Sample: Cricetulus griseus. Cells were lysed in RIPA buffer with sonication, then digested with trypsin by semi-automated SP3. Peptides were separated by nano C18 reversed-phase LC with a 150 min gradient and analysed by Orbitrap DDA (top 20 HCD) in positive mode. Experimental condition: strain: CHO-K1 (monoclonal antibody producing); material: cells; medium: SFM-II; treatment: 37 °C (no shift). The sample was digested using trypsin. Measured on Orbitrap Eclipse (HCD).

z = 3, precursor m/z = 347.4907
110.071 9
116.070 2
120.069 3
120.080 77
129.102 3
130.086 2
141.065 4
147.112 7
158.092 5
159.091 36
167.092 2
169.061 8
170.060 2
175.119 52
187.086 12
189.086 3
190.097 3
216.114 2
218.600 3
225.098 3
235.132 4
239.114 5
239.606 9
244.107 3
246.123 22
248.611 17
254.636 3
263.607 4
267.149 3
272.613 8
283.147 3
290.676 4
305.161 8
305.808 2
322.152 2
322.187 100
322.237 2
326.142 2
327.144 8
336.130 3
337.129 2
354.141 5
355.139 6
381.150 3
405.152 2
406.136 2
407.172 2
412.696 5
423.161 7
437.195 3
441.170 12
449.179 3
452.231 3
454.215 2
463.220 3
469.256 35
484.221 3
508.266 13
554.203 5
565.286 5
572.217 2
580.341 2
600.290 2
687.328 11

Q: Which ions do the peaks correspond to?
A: y_1 +R = 175.12, y_2 +F = 322.19, y_3 +F = 469.26, y_3²⁺ = 235.13, y_4 +M = 600.29, y_5 +S = 687.33, y_6²⁺ +H = 412.70, y_7²⁺ +T = 463.22, b_3 +DTH = 354.14, b_4 +S = 441.17, b_5 +M = 572.22, y_1-NH3 = 158.09, y_2-NH3 = 305.16, y_3-NH3 = 452.23, y_7-H2O²⁺ = 454.22, b_3-H2O = 336.13, b_4-H2O = 423.16, b_5-H2O = 554.20, a_2 = 189.09, a_3 = 326.14, int(HS) = 225.10, int(TH) = 239.11, imm(H) = 110.07, imm(F) = 120.08

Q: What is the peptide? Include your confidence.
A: DTHSMFFR
Reliability: 99%

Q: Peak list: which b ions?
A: b3, b4 and b5.

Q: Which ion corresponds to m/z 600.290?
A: The peak at m/z 600.290 is the ion y_4, which here means the last 4 residues (MFFR), charge 1+.

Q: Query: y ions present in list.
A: y1, y2, y3, y4, y5, y6 and y7.

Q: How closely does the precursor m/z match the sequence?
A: theoretical_mz=347.4921; error=-4.1 ppm.